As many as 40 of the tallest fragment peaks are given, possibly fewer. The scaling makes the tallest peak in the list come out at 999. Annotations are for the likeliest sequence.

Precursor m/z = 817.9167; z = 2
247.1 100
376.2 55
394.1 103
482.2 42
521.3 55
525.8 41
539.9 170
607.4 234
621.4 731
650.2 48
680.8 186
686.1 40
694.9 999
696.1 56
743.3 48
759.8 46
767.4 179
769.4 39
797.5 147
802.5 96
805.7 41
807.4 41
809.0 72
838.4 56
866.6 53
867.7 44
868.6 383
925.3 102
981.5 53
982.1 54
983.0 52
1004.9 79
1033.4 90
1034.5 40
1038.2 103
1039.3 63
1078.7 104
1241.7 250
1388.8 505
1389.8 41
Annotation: 247.1 (y2) | 376.2 (y3-H2O) | 394.1 (y3) | 482.2 (b2) | 539.9 (b8++) | 621.4 (b9++) | 650.2 (b4) | 694.9 (b10++) | 767.4 (y6) | 769.4 (a5) | 797.5 (b5) | 809.0 (precursor-H2O++) | 838.4 (y7) | 868.6 (b6) | 1078.7 (b8) | 1241.7 (b9) | 1388.8 (b10) | 1389.8 (b10 iso1)
Peptide call: [+229.1629]-DHPAFAPLYFPM, probability 0.99
Calculated monoisotopic mass: 1633.8166 Da | Precursor error: +1.4 ppm | Explained intensity: 71% | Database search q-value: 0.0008 | Protein: Heme oxygenase 2 (HMOX2, P30519) | Specificity: one end was not made by the enzyme | Order not fixed by the main ion series: D1-H2, P3-A4, P7-L8, P11-M12

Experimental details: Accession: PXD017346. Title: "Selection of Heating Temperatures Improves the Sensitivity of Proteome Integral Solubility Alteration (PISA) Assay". The specimen is from Homo sapiens. The sample: material: cell line lysate. Peptides were generated by digestion with trypsin. Instrument = Orbitrap Fusion; fragmentation = CID. Low-resolution MS/MS; allow 0.5 m/z on fragment masses.